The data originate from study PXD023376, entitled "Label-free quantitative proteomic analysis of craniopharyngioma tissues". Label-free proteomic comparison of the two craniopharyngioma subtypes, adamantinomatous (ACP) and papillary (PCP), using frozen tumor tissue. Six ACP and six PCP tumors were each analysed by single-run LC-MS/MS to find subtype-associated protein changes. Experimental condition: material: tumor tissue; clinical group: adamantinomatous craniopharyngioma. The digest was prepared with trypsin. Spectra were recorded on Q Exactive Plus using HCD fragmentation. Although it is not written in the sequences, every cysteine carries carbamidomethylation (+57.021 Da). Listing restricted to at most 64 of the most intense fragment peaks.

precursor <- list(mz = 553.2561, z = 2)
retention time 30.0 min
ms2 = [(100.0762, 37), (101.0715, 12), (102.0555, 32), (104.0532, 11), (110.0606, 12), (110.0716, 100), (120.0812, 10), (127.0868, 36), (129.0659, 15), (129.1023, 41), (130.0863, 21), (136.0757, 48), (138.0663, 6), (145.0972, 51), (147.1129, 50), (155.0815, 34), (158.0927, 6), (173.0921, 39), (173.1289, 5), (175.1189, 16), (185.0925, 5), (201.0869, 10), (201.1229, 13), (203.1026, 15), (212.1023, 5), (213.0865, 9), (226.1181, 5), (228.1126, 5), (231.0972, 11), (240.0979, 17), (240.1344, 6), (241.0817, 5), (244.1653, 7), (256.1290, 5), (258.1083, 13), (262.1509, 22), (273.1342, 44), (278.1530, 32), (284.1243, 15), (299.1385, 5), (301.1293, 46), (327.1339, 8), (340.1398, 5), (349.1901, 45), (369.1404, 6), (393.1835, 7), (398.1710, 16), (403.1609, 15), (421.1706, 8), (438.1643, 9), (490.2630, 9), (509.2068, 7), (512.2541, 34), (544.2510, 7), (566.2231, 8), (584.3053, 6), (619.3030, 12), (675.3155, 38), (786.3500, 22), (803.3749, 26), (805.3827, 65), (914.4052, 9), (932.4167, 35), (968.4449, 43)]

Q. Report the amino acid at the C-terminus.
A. R = arginine.

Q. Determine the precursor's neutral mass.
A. Take the m/z, subtract 1.00728, multiply what remains by 2, and you get 1104.498 Da.

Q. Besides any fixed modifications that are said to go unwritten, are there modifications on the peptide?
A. The answer is no.

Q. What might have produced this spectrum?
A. HYWEVESR
Match confidence: secure, 98%

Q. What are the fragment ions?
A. {"175.1189": "y1", "262.1509": "y2", "490.2630": "y4", "619.3030": "y5", "805.3827": "y6", "968.4449": "y7", "301.1293": "b2", "158.0927": "y1-NH3", "273.1342": "a2", "544.2510": "precursor-H2O++", "102.0555": "imm. E", "110.0716": "imm. H", "136.0757": "imm. Y"}
Apparently also in the isolation window: ATEQYYAMK, 2+, precursor 552.76. Ions: y1 147.1129, b2 173.0921, y2 278.1530, y3 349.1901, y4 512.2541, y5 675.3155, y6 803.3749, y7 932.4167